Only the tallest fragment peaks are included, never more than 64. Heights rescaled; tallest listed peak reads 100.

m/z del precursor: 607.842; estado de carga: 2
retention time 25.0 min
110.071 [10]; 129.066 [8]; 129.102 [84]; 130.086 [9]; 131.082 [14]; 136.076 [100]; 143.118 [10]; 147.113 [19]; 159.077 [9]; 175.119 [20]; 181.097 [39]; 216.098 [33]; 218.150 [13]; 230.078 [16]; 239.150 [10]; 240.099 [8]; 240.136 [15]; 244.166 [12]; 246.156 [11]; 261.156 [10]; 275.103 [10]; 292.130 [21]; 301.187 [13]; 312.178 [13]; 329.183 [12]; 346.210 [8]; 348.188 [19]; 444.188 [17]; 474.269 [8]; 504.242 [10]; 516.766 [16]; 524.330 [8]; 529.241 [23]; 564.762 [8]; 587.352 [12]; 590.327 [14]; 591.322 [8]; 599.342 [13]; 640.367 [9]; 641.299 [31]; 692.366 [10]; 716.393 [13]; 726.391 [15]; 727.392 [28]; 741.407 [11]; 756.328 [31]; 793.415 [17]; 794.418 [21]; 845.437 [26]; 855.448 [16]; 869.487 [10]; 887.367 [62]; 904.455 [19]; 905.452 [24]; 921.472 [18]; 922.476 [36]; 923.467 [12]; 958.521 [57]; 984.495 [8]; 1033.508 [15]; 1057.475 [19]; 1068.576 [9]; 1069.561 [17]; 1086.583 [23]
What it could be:
* KQLEELQQAK: near certain, 99%
PTMs: none
Elemental formula: C52H91N15O18
Matched intensity: 28%
Bonds covered: 9 of 9
Observed mass: 1213.669 Da
Order not fixed by the main ion series: none
Explained peaks: y1-H2O at 129.102, y8 at 958.521, y7 at 845.437, y9 at 1086.583, y1 at 147.113, y9-NH3 at 1069.561, b2-NH3 at 240.136, y6 at 716.393, y2 at 218.150, y3-NH3 at 329.183, y5 at 587.352, b6 at 741.407, b2-H2O at 239.150, b9 at 1068.576, y1-NH3 at 130.086, y4 at 474.269, y3 at 346.210

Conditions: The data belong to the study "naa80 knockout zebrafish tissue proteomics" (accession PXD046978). Taxon: Danio rerio. Recorded for this sample: material: gut; genotype: wild type. enzyme=trypsin. Which instrument and fragmentation? Orbitrap Exploris 480 and HCD.